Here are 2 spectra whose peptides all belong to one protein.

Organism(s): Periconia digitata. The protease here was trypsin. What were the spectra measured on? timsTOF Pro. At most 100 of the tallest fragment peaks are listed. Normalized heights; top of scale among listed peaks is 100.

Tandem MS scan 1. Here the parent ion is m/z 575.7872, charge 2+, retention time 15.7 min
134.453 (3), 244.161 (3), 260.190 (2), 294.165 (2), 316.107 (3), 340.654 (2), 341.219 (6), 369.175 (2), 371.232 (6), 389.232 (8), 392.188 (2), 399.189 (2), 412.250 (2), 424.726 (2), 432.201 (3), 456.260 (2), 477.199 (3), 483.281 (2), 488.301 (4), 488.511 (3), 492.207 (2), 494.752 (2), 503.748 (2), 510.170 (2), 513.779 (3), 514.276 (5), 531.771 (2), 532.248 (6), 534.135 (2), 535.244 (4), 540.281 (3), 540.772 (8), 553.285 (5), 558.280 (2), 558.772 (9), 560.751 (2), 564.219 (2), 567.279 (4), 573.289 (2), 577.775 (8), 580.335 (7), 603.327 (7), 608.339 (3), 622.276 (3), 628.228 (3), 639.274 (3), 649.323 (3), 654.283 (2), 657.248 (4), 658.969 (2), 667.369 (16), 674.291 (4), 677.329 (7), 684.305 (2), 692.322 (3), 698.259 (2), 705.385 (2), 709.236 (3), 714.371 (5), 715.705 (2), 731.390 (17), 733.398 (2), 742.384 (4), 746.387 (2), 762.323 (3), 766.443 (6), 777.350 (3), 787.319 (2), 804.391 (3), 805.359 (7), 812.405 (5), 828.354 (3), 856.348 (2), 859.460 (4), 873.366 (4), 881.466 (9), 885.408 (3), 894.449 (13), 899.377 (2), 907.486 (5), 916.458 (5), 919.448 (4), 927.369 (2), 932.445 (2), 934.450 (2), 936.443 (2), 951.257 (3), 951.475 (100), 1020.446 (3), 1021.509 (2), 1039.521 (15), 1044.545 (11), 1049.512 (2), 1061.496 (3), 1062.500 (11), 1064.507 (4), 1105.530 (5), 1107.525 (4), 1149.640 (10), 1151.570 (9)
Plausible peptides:
#1 AQGYQDVELK (very strong, 99%)
Fragment annotation:
y2 260.190
y3-H2O 371.232
y3 389.232
y4 488.301
y9^2 540.281
p-NH3^2 567.279
y5 603.327
y6-NH3 714.371
y6 731.390
b7 762.323
b8-H2O 873.366
y7 894.449
y8-NH3 934.450
y8 951.475
y9-H2O 1061.496
y9-NH3 1062.500

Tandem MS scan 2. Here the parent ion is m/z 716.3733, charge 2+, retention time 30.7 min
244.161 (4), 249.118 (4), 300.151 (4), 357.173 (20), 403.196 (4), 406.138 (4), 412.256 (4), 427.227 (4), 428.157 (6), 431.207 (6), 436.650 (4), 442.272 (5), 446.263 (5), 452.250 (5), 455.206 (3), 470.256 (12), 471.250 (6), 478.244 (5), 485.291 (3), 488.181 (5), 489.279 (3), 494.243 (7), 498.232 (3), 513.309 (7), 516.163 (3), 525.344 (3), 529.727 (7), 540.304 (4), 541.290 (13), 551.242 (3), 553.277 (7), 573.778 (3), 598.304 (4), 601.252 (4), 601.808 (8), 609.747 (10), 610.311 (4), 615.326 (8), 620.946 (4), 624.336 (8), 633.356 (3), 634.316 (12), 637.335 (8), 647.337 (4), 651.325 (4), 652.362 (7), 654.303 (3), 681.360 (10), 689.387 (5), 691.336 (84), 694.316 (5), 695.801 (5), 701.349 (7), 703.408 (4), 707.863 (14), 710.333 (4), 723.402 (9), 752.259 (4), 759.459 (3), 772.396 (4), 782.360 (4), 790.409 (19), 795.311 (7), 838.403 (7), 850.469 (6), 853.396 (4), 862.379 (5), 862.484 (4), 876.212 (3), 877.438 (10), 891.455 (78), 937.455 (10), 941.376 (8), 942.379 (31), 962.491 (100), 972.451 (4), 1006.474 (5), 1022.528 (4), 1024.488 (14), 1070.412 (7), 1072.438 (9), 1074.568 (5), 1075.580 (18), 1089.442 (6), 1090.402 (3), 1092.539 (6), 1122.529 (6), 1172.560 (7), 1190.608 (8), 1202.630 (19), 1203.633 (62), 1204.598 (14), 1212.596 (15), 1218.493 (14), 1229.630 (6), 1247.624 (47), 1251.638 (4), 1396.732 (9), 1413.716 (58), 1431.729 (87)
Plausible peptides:
#1 AIGDLATVGGEGMIK (very strong, 99%)
Fragment annotation:
int DLA 300.151
b4 357.173
b5-H2O 452.250
b5 470.256
b6 541.290
b7-H2O 624.336
y6 634.316
y7 691.336
p-NH3^2 707.863
b8-H2O 723.402
y8-H2O 772.396
y8 790.409
y9 891.455
y10 962.491
y11 1075.580
b13 1172.560
y12 1190.608
y13-H2O 1229.630
y13 1247.624

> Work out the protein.
Serine/threonine-protein kinase TOR (PDIGIT_LOCUS13459, A0A9W4UR21).